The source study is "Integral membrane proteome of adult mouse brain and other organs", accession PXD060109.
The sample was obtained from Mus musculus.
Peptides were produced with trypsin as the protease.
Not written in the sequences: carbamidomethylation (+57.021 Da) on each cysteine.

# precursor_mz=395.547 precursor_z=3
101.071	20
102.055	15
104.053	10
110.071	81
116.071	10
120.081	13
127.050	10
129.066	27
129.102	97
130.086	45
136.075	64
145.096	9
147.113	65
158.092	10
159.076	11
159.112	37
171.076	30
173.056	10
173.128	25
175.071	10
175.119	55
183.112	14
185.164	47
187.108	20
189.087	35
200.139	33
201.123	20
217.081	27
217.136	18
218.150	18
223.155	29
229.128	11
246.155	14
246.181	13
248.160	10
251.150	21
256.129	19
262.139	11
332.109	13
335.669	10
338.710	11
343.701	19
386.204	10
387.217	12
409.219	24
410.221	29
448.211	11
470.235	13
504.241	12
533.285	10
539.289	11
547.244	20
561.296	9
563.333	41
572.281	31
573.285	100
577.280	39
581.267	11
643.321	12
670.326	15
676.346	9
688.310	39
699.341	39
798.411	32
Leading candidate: LSSVVTQHDAK [0.99]
Calculated monoisotopic mass: 1183.6197 Da
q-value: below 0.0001
Neutral mass: 1183.619 Da
Fragment matches: 129.102 -> y1-H2O, 110.071 -> Imm-H, 147.113 -> y1, 130.086 -> y1-NH3, 699.341 -> y6, 200.139 -> y2-H2O, 798.411 -> y7, 173.128 -> a2, 201.123 -> b2, 101.071 -> Imm-Q, 218.150 -> y2, 183.112 -> b2-H2O, 470.235 -> y4, 581.267 -> y5-NH3